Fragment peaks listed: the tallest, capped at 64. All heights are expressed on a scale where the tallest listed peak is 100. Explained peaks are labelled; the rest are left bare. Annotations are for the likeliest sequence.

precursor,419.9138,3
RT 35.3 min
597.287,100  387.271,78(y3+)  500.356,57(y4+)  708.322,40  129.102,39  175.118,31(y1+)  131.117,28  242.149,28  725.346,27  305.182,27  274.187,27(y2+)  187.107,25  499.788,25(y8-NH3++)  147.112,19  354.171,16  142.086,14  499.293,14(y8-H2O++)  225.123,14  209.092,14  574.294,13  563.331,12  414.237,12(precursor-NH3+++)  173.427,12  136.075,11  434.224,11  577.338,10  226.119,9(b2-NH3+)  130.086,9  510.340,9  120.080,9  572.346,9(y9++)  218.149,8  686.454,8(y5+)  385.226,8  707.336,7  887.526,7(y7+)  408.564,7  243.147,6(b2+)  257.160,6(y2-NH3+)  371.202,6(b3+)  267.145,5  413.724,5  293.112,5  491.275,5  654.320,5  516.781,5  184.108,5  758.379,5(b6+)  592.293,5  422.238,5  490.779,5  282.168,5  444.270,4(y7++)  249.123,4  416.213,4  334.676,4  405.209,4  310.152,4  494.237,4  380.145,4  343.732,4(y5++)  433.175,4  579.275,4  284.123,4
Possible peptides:
  NKQSNK(cm)LIVR [75%]

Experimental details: Sample details: material: cell lysate; treatment: vehicle (DMSO); time: 4 h. Proteolytic enzyme: trypsin. The spectra were recorded on Orbitrap Fusion.